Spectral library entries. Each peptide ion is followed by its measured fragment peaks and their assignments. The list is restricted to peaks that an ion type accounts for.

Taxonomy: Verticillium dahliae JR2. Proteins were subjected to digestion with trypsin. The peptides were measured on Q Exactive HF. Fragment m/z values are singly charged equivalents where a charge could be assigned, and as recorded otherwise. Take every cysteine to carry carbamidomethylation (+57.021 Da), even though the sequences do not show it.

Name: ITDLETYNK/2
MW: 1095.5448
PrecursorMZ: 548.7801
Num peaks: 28
84.081 6 imm(K-NH3)
86.097 100 imm(L/I)
129.103 20 y1-H2O
136.077 3 imm(Y)
147.113 6 y1
187.144 40 a2
197.128 6 b2-H2O
201.124 7 int DL-CO
215.139 19 b2
217.082 5 int TD
229.118 6 int DL
244.130 7 y2-NH3
261.156 25 y2
265.119 4 int TY
278.112 2 int YN
312.157 10 b3-H2O
330.167 15 b3
358.161 6 int DLE
407.194 2 y3-NH3
424.220 17 y3
459.209 10 int TDLE
525.268 24 y4
636.305 4 y5-H2O
654.310 17 y5
767.397 17 y6
882.422 40 y7
965.462 2 y8-H2O
983.472 33 y8
Reliability: 0.99

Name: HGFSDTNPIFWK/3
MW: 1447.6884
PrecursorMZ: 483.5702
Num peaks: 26
110.072 45 imm(H)
120.081 59 imm(F)
129.103 45 y1-H2O
130.087 21 y1-NH3
147.114 34 y1
159.093 29 imm(W)
183.150 41 int PI-CO
195.088 50 b2
211.145 40 int PI
235.108 71 int FS
306.161 28 int FW-CO
324.147 32 b3-H2O
333.193 61 y2
334.155 20 int FW
342.157 24 b3
345.703 35 y5^2
358.214 39 int PIF
411.178 28 b4-H2O
429.189 27 b4
480.263 81 y3
544.217 100 b5
593.346 28 y4
627.251 44 b6-H2O
645.272 22 b6
690.401 94 y5
759.314 24 b7
Reliability: 0.99

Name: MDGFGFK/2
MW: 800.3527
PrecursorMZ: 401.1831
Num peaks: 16
84.081 28 imm(K-NH3)
104.053 82 imm(M)
120.081 48 imm(F)
129.103 47 y1-H2O
130.086 25 y1-NH3
147.113 45 y1
219.081 10 a2
247.074 5 b2
262.118 10 int GFG
276.170 12 y2-H2O
294.182 100 y2
351.203 29 y3
377.145 13 int DGFG
498.272 5 y4
555.294 29 y5
670.321 32 y6
Reliability: 0.99

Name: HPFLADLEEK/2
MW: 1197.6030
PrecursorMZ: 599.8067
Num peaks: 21
84.081 21 imm(K-NH3)
86.097 22 imm(L/I)
102.055 16 imm(E)
110.072 100 imm(H)
120.081 17 imm(F)
129.102 44 y1-H2O
130.086 20 y1-NH3
147.113 29 y1
217.134 17 int PF-CO
235.120 44 b2
245.129 14 int PF
258.144 24 y2-H2O
276.156 22 y2
364.176 22 b3-H2O
518.283 20 y4
663.326 16 b6-H2O
704.339 13 y6
817.427 24 y7
905.451 18 b8-H2O
964.509 30 y8
1061.549 33 y9
Reliability: 0.99

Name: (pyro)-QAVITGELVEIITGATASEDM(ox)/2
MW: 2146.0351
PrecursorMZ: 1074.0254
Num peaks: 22
166.054 11 y1
215.139 9 int IT
281.080 75 y2
288.119 39 int TGE
342.203 8 int ELV
367.233 17 a4
395.227 47 b4
401.203 35 int ITGE
478.266 37 b5-H2O
496.277 100 b5
497.155 48 y4
535.286 43 b6-H2O
553.298 12 b6
605.240 9 y6-CH4SO
669.234 19 y6
682.340 100 b7
795.426 79 b8
797.298 10 y8
894.490 53 b9
898.342 11 y9
1023.536 13 b10
1136.606 10 b11
Reliability: 0.99

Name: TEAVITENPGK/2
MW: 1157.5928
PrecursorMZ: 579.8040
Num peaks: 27
84.045 3 imm(E-H2O)
84.081 6 imm(K-NH3)
86.097 14 imm(L/I)
102.056 5 imm(E)
129.102 14 y1-H2O
143.118 13 int AV-CO
147.113 8 y1
171.112 6 int AV
203.103 81 a2
204.134 6 y2
213.086 3 b2-H2O
231.097 100 b2
284.123 7 b3-H2O
301.187 65 y3
302.134 96 b3
345.138 3 int TEN
373.209 13 a4
398.202 5 y4-NH3
401.203 15 b4
415.228 21 y4
458.223 5 int ITEN
514.284 3 b5
544.270 10 y5
645.320 51 y6
758.406 67 y7
857.471 25 y8
928.512 36 y9
Reliability: 0.99